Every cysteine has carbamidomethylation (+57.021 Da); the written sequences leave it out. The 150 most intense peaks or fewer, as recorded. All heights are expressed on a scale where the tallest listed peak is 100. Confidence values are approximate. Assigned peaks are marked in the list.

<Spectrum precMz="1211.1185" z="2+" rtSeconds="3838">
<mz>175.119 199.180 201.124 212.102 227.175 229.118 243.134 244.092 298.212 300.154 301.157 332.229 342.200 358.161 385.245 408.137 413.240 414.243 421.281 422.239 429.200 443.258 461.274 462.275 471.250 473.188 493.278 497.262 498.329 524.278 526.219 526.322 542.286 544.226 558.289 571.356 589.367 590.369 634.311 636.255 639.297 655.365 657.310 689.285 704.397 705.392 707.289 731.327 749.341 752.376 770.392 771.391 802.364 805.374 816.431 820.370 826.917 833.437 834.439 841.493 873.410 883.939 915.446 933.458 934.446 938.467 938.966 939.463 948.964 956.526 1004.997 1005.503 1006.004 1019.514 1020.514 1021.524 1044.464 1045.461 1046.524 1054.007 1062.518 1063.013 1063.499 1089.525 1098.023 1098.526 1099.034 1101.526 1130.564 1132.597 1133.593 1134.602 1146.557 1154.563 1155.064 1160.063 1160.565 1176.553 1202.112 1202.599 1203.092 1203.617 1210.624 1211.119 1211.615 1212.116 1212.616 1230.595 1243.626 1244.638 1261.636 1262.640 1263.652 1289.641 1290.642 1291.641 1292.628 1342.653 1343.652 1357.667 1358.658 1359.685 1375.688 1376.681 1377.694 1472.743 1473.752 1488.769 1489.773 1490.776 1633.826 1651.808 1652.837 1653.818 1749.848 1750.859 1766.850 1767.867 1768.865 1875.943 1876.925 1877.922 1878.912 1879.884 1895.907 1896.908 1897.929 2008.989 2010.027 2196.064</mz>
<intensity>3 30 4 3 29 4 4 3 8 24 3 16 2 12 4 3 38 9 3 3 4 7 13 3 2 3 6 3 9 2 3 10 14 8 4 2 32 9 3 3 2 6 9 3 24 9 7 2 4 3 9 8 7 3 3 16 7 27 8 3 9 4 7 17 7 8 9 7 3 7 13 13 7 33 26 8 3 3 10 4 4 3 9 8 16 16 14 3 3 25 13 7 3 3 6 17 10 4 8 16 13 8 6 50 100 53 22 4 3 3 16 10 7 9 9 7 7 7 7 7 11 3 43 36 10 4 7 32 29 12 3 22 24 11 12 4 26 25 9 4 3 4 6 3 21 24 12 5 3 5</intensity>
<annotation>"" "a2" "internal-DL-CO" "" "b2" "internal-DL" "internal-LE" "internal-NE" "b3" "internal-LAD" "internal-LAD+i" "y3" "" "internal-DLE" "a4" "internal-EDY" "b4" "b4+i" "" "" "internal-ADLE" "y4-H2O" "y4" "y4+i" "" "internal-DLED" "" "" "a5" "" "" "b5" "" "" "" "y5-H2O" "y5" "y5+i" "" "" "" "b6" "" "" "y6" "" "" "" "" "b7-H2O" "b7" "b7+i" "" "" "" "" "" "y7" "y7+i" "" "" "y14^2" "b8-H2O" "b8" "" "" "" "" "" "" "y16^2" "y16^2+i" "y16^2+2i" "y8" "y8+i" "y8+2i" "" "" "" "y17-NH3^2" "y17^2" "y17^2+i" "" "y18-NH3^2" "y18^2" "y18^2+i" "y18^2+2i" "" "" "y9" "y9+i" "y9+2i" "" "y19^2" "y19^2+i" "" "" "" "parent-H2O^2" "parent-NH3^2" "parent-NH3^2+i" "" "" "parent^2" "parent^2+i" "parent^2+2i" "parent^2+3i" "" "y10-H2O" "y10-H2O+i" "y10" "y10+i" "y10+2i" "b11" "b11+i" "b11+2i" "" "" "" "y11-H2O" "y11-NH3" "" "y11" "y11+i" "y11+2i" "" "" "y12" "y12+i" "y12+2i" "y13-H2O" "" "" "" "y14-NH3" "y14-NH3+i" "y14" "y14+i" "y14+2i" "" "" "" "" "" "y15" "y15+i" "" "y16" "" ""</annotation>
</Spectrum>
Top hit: ILADLEDYLNELWEDKEGKK [firm, 99%]
Formula: C109H169N25O37
Calculated monoisotopic mass: 2420.2111 Da
Error: +4.7 ppm
Measured neutral mass: 2420.222 Da

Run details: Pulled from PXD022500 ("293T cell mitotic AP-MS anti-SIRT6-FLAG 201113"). The biological source of the sample is Homo sapiens. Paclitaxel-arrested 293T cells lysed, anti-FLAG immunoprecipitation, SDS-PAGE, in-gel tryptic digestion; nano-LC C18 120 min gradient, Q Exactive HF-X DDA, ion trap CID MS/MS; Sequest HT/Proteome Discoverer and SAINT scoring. Sample conditions: strain: HEK293T; material: cells; treatment: paclitaxel (mitotic arrest); time: mitosis; medium: DMEM with 10% fetal bovine serum; extract: anti-FLAG immunoprecipitation, in-gel digest. The digestion used trypsin. Fragmentation: HCD.